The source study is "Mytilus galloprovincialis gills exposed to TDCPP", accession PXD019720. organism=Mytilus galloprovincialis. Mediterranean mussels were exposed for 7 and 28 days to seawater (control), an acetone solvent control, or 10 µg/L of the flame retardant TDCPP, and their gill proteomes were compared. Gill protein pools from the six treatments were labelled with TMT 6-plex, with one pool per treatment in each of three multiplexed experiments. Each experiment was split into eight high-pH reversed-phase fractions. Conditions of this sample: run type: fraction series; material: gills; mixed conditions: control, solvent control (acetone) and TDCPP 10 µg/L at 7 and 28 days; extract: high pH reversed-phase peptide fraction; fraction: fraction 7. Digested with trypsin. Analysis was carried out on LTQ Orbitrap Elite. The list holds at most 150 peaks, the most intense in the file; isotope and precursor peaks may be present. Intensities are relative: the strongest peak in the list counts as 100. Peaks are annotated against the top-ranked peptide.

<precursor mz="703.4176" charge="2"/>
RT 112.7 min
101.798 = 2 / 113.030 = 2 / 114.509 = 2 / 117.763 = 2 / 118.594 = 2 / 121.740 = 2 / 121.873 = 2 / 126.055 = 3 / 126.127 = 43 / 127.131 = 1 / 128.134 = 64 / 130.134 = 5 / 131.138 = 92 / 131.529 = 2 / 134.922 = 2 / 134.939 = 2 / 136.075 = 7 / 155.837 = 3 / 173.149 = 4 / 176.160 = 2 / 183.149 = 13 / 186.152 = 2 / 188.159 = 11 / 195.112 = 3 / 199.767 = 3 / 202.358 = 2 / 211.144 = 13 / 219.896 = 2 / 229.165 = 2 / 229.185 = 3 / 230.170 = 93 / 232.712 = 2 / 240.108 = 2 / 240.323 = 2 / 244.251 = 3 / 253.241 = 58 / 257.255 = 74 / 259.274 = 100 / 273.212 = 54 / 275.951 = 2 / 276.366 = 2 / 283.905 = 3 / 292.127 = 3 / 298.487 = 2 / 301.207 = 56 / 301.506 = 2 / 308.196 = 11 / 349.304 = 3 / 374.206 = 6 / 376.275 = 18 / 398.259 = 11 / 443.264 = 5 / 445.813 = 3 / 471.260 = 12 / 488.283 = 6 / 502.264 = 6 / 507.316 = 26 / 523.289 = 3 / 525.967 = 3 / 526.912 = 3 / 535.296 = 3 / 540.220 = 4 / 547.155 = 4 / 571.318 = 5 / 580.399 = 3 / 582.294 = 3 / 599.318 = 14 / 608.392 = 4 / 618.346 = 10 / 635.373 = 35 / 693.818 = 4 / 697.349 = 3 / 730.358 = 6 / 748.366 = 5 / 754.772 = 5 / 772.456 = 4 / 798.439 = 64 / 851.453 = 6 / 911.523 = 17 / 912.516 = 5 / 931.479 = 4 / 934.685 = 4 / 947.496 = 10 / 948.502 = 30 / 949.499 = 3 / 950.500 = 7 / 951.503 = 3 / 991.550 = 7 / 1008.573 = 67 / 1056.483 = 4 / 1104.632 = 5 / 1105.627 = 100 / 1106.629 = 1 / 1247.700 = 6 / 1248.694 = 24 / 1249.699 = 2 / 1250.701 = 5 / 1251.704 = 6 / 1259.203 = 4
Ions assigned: 126.127 is reporter; 127.131 is reporter; 128.134 is reporter; 130.134 is reporter; 131.138 is reporter; 136.075 is imm. Y; 183.149 is int PL-CO; 195.112 is int PP; 211.144 is int PL; 230.170 is cleaved tag; 273.212 is a1+; 292.127 is int YQ; 301.207 is b1+; 308.196 is int PPL; 374.206 is int PLY; 376.275 is y1+; 398.259 is b2+; 471.260 is int PPLY; 502.264 is int PLYQ; 507.316 is y2+; 580.399 is a4+; 599.318 is int PPLYQ; 608.392 is b4+; 618.346 is y3-NH3+; 635.373 is y3+; 730.358 is int PPLYQM; 798.439 is y4+; 911.523 is y5+; 991.550 is y6-NH3+; 1008.573 is y6+; 1105.627 is y7+; 1106.629 is y7+ iso1
Rank 1: (+229.16)-APPLYQMK(+229.16)
Estimated confidence: 99%
Mods: a TMT 6/10/11-plex tag on the N-terminus and a TMT 6/10/11-plex tag on K8; Calculated monoisotopic mass: 1404.8205 Da; Intensity explained: 63%; Cleavages seen: 7 of 7; Protein match: 60S ribosomal protein L18a (MGAL_10B061238, A0A8B6F3Z0); Organism: Mytilus galloprovincialis; Measured neutral mass: 1404.821 Da; Order not fixed by the main ion series: none